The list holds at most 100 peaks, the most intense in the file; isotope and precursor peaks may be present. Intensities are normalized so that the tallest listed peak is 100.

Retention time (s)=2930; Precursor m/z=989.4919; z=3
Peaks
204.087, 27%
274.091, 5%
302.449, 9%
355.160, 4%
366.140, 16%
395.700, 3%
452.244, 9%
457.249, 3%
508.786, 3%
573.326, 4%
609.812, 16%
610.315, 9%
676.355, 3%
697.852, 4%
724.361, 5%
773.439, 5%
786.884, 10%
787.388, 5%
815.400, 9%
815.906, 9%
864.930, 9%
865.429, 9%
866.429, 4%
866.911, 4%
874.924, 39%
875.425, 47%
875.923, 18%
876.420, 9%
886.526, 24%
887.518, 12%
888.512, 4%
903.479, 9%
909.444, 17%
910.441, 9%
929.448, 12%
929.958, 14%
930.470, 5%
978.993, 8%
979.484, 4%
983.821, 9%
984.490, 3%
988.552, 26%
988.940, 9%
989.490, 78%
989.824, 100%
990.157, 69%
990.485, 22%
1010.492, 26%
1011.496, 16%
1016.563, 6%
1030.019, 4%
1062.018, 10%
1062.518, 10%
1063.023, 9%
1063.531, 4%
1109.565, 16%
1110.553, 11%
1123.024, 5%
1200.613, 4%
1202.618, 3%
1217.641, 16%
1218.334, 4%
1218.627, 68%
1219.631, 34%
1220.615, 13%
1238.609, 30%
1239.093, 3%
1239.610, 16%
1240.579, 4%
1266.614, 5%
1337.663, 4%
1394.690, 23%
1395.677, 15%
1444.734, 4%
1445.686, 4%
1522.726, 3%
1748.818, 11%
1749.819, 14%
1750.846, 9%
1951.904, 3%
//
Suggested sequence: HRQ(deam)GPVNLLSDPEQGVEVTGQYEREK (confidence 0.85) / something unlisted (confidence 0.15)
Modifications: deamidation on Q3
Formula: C126H200N38O45
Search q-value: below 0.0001
Species: Homo sapiens
Measured neutral mass: 2965.454 Da
Residues the ladder does not order: H1-V6, S10-D11, P12-E13, G20-Q21, Y22-K26
What each peak is:
y(5)	724.361
y(7)	909.444
y(8)	1010.492
y(9)	1109.565
y(10)	1238.609
y(11)	1337.663
y(12)	1394.690
y(12)++	697.852
y(13)	1522.726
y(15)	1748.818
y(15)++	874.924
b(6)	676.355
b(7)++	395.700
b(8)	903.479
b(8)++	452.244
b(9)	1016.563
b(9)++	508.786
b(11)	1218.627
b(11)++	609.812
b(13)	1444.734
b(14)++	786.884
b(15)++	815.400
b(16)++	864.930
b(17)++	929.448
b(18)++	978.993
y(10)-H2O	1220.615
b(11)-H2O	1200.613
p-NH3+++	983.821
p+++	989.490
internal PEQ	355.160
b(11)++ isotope	610.315
b(14)++ isotope	787.388
b(15)++ isotope	815.906
b(16)++ isotope	865.429
y(15)++ isotope	875.425
y(15)++ 2nd isotope	875.923
y(15)++ 3rd isotope	876.420
y(7) isotope	910.441
b(17)++ isotope	929.958
p+++ isotope	989.824
p+++ 2nd isotope	990.157
p+++ 3rd isotope	990.485
y(8) isotope	1011.496
b(11) isotope	1219.631
y(10) isotope	1239.610
y(15) isotope	1749.819

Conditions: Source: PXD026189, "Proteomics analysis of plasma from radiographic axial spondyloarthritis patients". Sample: Homo sapiens. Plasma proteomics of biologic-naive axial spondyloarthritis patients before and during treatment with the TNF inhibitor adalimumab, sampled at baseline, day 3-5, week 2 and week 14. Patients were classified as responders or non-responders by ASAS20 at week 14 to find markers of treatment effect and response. Experimental condition: material: depleted plasma; time: baseline; treatment: none (pre-treatment); clinical group: axial spondyloarthritis, non-responder. Digested with trypsin. Data acquired on Q Exactive HF.